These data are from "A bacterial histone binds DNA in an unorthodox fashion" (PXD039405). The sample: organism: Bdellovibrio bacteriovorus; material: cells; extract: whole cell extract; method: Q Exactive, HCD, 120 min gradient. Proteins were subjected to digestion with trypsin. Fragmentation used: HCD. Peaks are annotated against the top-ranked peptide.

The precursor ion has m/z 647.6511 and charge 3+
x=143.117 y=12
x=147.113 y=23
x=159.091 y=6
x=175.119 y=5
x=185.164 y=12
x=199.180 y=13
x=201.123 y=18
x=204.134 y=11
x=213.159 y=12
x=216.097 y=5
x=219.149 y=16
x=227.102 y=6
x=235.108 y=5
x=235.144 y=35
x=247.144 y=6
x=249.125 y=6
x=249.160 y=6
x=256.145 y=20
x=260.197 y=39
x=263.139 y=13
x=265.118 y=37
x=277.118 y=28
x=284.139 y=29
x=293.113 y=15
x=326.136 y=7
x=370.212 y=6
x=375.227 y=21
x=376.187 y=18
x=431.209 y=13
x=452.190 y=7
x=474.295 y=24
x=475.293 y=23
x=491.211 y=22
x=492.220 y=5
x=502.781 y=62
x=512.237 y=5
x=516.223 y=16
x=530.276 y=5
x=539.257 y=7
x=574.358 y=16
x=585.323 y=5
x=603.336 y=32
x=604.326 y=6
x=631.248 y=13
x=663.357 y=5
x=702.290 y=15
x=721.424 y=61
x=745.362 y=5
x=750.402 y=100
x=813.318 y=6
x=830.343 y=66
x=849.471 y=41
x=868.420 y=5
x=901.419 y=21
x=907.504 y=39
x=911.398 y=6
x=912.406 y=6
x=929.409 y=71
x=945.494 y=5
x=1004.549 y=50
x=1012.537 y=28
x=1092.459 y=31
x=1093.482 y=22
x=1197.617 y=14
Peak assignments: 750.402 is y6; 929.409 is b9; 830.343 is b8; 849.471 is y7; 260.197 is y2; 265.118 is TY internal; 235.144 is VY-CO internal; 603.336 is y5; 277.118 is FE internal; 1012.537 is y8; 474.295 is y4; 147.113 is y1; 491.211 is FEVD internal; 375.227 is y3; 901.419 is a9; 376.187 is VFE internal; 516.223 is b4; 219.149 is VF-CO internal; 702.290 is b6; 631.248 is b5; 263.139 is VY internal; 247.144 is VF internal; 912.406 is b9-H2O M+1; 911.398 is b9-H2O; 813.318 is b8-NH3; 249.125 is FE-CO internal; 216.097 is b2; 585.323 is y5-H2O
Proposed peptide: NTYHN[+0.9840]AAGVYVFEVDLK - strong
Formula: C89H129N21O28 | Theoretical neutral mass: 1939.9316 Da | Precursor mass error: -0.1 ppm | Matched intensity: 56% | Bond coverage: 13 of 16 | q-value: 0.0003 | Protein's organism: Bdellovibrio bacteriovorus | Order not shown by the fragments: N1-T2, Y3-H4, A7-G8